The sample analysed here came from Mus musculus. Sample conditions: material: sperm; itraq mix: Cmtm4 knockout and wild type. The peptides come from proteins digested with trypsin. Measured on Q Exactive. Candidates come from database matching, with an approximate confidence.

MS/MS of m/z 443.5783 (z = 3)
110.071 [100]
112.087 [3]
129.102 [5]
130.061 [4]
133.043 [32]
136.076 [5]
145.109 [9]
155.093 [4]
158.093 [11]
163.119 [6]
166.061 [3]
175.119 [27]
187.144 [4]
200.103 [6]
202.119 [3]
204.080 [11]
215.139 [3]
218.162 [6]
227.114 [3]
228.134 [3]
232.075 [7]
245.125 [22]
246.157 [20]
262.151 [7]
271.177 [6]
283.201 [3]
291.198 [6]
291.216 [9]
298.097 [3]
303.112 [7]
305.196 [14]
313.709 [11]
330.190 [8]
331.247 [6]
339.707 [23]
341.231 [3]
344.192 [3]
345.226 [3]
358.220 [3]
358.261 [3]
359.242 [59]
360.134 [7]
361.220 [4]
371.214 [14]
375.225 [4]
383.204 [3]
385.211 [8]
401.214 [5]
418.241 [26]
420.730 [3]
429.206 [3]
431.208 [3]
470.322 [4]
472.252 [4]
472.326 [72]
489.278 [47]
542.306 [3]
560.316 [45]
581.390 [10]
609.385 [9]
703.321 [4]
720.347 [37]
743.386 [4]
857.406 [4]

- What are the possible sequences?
  [iTRAQ4plex]-TLLHC[Carbamidomethyl]AAGVSR (confidence 0.99)

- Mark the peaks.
  immonium H: 110.071
b3: 472.326
b2: 359.242
y5: 489.278
y6: 560.316
y7: 720.347
immonium C(cam): 133.043
y1: 175.119
y4: 418.241
y2-NH3: 245.125
b1: 246.157
b4++: 305.196
y1-NH3: 158.093
int(C[Carbamidomethyl]A-CO): 204.080
a4: 581.390
b4: 609.385
whole tag: 145.109
b5++: 385.211
y2: 262.151
int(C[Carbamidomethyl]A): 232.075
int(C[Carbamidomethyl]AAG): 360.134
int(C[Carbamidomethyl]AA): 303.112
int(AAG): 200.103
a1: 218.162
a2: 331.247
y4-NH3: 401.214
y8: 857.406
y5-NH3: 472.252
y3: 361.220
y7-NH3: 703.321
b2-H2O: 341.231
b6++: 420.730
y8++: 429.206
int(HC[Carbamidomethyl]): 298.097
immonium R-NH3: 112.087
y6-H2O: 542.306
y3-NH3: 344.192
int(AGV): 228.134